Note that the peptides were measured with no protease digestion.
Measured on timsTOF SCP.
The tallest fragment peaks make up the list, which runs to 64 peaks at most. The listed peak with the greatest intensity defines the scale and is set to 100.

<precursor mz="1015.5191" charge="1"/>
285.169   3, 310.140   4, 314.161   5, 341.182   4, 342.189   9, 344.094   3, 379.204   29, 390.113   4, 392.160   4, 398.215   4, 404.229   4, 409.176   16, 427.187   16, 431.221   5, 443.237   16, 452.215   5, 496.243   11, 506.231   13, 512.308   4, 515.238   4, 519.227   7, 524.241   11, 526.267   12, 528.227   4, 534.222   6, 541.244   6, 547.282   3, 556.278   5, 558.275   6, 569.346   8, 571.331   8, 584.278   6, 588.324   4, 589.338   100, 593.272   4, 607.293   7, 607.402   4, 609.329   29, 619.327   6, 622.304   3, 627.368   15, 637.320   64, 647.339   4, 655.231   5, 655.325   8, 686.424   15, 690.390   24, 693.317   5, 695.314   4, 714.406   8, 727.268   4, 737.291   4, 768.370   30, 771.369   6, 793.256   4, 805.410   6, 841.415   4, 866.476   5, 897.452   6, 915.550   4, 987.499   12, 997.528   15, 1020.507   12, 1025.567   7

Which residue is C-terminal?
It is lysine (K).

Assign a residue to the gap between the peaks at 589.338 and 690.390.
Peak-to-peak difference 101.052; matches threonine (T), residue mass 101.048.

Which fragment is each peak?
- y3 +MTK, 379.204
- y5 +PI, 589.338
- y6 +T, 690.390
- y7 +D, 805.410
- b4, 427.187
- b5 +P, 524.241
- b6 +I, 637.320
- b7 +M, 768.370
- y5-H2O, 571.331
- b4-H2O, 409.176
- b5-H2O, 506.231
- b6-H2O, 619.327
- a5, 496.243
- a6, 609.329
- p-H2O, 997.528
- int. PIM, 342.189
- int. TPIM, 443.237

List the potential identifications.
[-17.0265]-QVDTPIMTK, probability 99%

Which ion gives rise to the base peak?
m/z 589.338 is y5: the last 5 residues (PIMTK), charge 1+.

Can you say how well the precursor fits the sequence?
Error +6.1 ppm vs. calculated m/z 1015.5129.

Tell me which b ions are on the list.
b4, b5, b6 and b7.